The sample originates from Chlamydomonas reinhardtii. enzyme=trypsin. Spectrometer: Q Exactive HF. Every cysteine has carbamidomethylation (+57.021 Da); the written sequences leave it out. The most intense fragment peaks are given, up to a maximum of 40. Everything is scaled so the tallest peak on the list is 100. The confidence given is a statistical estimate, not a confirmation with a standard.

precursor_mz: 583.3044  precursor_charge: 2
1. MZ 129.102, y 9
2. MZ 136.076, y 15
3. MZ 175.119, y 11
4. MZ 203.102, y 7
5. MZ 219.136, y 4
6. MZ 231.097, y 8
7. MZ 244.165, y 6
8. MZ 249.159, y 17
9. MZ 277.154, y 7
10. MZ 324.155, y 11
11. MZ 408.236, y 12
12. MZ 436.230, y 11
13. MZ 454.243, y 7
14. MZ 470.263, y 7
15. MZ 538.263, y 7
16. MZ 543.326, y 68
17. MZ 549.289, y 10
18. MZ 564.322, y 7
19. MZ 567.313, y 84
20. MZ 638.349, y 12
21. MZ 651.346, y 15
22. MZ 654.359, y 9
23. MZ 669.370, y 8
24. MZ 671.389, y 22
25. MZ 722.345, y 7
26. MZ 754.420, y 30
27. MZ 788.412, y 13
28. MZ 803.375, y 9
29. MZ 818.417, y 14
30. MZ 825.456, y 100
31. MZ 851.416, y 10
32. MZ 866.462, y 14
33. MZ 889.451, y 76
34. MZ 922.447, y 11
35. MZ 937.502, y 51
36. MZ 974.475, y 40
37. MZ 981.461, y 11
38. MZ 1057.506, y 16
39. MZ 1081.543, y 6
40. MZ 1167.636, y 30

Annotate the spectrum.
175.12 y1, 543.33 y5, 671.39 y6, 818.42 y7, 889.45 y8, 277.15 b2, 654.36 y6-NH3, 754.42 y7-CH4SO, 825.46 y8-CH4SO, 436.23 y8-H2O++, 974.48 b9-NH3, 249.16 a2, 136.08 imm. Y

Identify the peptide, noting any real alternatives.
YLAM[Oxidation]QPGITR - very strong

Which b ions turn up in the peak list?
b2.